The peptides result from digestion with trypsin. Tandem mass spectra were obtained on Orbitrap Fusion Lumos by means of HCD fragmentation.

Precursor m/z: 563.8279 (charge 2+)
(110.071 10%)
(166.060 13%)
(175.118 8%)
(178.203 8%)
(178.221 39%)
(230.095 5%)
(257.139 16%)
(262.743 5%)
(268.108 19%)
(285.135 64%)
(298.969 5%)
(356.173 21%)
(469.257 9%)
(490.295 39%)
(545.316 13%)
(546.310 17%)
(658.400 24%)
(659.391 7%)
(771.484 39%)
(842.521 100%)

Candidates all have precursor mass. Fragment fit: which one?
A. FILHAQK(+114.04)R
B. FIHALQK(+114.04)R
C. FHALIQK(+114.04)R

C, namely FHALIQK(+114.04)R. Matching b and y ions: 3 for A, 5 for B and 9 for C.

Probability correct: 99%
Annotated peaks:
175.118: y1
545.316: y3
658.400: y4
771.484: y5
842.521: y6
490.295: y7^2+
285.135: b2
356.173: b3
469.257: b4
257.139: a2
110.071: imm. H